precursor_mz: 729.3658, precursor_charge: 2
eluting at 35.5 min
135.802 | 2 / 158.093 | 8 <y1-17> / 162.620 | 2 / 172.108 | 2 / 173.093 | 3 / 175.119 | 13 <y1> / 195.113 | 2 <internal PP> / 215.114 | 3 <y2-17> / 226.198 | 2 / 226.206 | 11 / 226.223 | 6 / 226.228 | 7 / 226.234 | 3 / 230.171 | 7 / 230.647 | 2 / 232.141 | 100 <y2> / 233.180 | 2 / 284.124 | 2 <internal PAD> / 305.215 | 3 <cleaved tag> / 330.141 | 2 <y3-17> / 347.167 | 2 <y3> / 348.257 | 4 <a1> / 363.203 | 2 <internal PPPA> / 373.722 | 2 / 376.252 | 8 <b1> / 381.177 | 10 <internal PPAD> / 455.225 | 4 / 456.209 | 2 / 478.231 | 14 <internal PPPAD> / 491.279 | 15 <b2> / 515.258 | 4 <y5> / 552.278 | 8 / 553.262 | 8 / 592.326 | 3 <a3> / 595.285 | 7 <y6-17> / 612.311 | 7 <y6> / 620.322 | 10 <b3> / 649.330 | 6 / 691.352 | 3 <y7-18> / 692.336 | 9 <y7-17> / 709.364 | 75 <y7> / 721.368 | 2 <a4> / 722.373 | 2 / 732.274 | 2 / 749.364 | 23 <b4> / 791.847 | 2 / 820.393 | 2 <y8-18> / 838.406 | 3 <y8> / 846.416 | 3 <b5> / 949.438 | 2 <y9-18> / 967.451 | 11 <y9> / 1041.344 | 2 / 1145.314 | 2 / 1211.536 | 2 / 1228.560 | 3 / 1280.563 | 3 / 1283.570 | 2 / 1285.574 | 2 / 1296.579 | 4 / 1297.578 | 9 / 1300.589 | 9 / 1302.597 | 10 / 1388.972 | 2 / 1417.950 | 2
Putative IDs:
- (+304.21)-ADEEPPPADGR 99%
Modifications: a TMTpro tag on the N-terminus; Calculated monoisotopic mass: 1456.7119 Da; Bonds covered: 9 of 10; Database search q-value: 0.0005; Measured neutral mass: 1456.717 Da

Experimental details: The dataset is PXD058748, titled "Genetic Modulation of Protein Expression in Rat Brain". Derived from Rattus norvegicus. Conditions of this sample: material: whole brain. Digestion: trypsin. How were the spectra acquired? On Orbitrap Fusion, using HCD.